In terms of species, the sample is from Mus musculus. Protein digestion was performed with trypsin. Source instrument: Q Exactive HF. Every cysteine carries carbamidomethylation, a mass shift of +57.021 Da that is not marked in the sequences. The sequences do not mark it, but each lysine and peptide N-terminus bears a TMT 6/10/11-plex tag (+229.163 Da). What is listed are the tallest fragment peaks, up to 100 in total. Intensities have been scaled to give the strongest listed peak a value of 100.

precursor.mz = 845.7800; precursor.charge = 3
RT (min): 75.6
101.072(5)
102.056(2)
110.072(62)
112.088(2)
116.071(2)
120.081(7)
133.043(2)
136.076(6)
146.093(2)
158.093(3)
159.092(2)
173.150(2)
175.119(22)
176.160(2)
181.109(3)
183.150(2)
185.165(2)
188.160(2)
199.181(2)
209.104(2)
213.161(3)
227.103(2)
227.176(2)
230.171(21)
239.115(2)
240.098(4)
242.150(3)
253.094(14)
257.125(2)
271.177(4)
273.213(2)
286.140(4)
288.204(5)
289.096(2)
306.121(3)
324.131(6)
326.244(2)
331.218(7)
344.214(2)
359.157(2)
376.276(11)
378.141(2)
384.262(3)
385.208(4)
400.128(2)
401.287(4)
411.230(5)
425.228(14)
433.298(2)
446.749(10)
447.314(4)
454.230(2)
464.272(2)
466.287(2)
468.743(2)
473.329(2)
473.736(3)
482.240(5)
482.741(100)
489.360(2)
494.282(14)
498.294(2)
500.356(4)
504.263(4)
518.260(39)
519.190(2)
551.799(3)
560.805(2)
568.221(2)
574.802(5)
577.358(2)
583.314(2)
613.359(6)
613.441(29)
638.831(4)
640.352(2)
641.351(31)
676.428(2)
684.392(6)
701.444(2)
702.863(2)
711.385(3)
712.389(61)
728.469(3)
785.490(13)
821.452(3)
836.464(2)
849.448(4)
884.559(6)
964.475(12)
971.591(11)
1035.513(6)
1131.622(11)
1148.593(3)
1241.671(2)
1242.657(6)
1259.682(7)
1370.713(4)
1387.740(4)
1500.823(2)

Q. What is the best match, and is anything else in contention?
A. TYFAHDALQQCSVGDIVLLR
Assignment confidence: high

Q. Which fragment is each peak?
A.
  101.072 immonium Q
  110.072 immonium H
  112.088 immonium R-NH3
  120.081 immonium F
  133.043 immonium C(cam)
  136.076 immonium Y
  158.093 y1-NH3
  175.119 y1
  181.109 internal AH-CO
  185.165 internal IV-CO
  199.181 internal LL-CO
  209.104 internal AH
  213.161 internal IV
  227.176 internal LL
  230.171 whole tag
  242.150 internal LQ
  253.094 internal HD
  257.125 internal QQ
  271.177 y2-NH3
  286.140 internal GDI
  288.204 y2
  289.096 internal QC
  324.131 internal AHD
  326.244 internal IVL
  331.218 b1
  359.157 internal SVGD
  384.262 y3-NH3
  385.208 internal VGDI
  401.287 y3
  425.228 b5++
  466.287 a2
  473.736 b6-H2O++
  482.741 b6++
  494.282 b2
  500.356 y4
  518.260 b7++
  574.802 b8++
  613.359 a3
  613.441 y5
  638.831 b9++
  641.351 b3
  684.392 a4
  702.863 b10++
  712.389 b4
  728.469 y6
  785.490 y7
  821.452 a5
  849.448 b5
  884.559 y8
  964.475 b6
  971.591 y9
  1035.513 b7
  1131.622 y10
  1148.593 b8
  1241.671 y11-H2O
  1242.657 y11-NH3
  1259.682 y11
  1370.713 y12-NH3
  1387.740 y12
  1500.823 y13

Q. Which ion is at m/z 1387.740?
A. The ion at m/z 1387.740 is y12, corresponding to the last 12 residues (QQCSVGDIVLLR), charge 1+.

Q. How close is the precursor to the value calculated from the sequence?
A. A theoretical m/z of 845.7791 puts the error at +1.1 ppm.